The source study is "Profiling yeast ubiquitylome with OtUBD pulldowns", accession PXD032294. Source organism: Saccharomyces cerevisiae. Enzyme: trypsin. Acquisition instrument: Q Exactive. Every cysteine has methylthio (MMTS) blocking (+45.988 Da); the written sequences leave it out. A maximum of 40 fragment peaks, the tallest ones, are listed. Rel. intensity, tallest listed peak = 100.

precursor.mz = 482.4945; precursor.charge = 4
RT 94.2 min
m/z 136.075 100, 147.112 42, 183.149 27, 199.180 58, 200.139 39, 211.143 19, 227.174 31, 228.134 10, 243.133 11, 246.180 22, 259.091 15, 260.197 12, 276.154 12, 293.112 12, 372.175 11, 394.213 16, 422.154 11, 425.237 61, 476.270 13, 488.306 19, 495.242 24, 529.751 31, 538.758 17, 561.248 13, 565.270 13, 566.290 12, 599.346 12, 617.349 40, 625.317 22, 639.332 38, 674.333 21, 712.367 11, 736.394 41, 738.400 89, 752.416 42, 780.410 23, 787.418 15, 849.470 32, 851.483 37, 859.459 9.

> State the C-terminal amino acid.
That is lysine (K).

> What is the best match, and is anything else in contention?
ATNHHLLSDSAYEELVK
Est. probability: 99%

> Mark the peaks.
imm Y (136.075) | y1 (147.112) | y2 (246.180) | internal EEL (372.175) | b7 2+ (394.213) | internal YEE (422.154) | y4 (488.306) | b9 2+ (495.242) | b10-H2O 2+ (529.751) | b10 2+ (538.758) | b5 (561.248) | b11-H2O 2+ (565.270) | y5 (617.349) | b6 (674.333) | y6 (780.410) | b7 (787.418)